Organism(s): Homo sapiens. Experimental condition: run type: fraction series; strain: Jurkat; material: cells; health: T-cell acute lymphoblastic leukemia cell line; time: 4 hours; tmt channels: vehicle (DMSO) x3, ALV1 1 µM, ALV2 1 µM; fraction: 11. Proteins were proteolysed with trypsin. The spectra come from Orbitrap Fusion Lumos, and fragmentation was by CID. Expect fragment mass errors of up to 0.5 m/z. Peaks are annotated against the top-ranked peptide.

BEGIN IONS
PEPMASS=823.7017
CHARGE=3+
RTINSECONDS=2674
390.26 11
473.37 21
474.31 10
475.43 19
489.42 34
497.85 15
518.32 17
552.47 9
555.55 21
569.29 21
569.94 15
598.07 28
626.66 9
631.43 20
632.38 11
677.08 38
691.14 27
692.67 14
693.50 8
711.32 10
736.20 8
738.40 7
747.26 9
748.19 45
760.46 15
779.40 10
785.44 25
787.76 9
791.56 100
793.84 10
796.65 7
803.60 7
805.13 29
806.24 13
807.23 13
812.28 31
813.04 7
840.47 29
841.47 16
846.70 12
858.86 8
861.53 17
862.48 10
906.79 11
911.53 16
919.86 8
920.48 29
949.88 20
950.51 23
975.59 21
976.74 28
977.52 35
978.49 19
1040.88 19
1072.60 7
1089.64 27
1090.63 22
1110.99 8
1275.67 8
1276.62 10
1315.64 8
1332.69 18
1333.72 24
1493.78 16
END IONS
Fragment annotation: y4 at 390.26 | y5 +Q at 518.32 | y6 +I at 631.43 | y7 +E at 760.46 | y8 +T at 861.53 | y9 +N at 975.59 | y10 +N at 1089.64 | y11 +W at 1275.67 | y12 +G at 1332.69 | b4 at 711.32 | b5 +E at 840.47 | b6 +H at 977.52 | b6++ at 489.42 | b7++ +C[+57.0215] at 569.29 | b8++ +G at 598.07 | b9++ +W at 691.14 | b10++ +N at 748.19 | b11++ +N at 805.13 | b13++ +TE at 919.86 | b14++ +I at 976.74 | y10-NH3 at 1072.60 | y12-NH3 at 1315.64 | y6 M+1 at 632.38 | b5 M+1 at 841.47 | y8 M+1 at 862.48 | b6 M+1 at 978.49 | y10 M+1 at 1090.63
ID: [+229.1629]-SFSC[+57.0215]EHC[+57.0215]GWNNTEIQSAGR - 99%
Molecular formula: C99[13C]4H154N31[15N]O35S2
Monoisotopic mass: 2468.0800 Da
Error: +1.3 ppm
Backbone bonds with an ion: 12 of 18
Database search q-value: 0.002
Species: Homo sapiens
Precursor neutral mass: 2468.083 Da
Specificity: one end was not made by the enzyme
Residues the ladder does not order: S1-C4, S16-R19